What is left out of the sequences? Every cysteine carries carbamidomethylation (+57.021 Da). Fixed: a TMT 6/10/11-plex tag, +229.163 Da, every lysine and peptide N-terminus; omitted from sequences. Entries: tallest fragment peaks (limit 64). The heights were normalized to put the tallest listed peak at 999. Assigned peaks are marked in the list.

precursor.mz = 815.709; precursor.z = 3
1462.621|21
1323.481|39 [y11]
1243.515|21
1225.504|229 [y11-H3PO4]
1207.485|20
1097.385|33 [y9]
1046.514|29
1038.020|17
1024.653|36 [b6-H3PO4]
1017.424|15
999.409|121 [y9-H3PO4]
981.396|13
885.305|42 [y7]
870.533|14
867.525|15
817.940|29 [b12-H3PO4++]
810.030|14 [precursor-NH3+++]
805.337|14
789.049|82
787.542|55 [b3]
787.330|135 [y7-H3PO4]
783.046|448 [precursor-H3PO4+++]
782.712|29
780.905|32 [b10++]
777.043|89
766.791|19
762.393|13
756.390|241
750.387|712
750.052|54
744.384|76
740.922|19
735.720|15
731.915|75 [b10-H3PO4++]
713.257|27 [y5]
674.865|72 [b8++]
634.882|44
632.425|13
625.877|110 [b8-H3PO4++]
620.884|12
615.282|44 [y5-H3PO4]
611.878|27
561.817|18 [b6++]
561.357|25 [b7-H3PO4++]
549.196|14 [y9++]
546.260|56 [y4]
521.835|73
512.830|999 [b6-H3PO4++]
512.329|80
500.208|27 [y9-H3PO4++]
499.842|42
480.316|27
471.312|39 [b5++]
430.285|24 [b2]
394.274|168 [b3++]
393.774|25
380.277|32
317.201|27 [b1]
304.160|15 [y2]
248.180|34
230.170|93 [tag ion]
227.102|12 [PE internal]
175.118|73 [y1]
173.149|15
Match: SLKPGT(ph)PEPDGDS(ph)NQER - near certain, 99%
PTMs: phosphorylation on T6 and phosphorylation on S13
Molecular formula: C90[13C]8H161N25[15N]2O41P2
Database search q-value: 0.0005
Neutral mass: 2444.105 Da

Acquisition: Sample: Danio rerio. Proteins were digested with trypsin. The instrument in this experiment was Q Exactive Plus; ions were fragmented by HCD.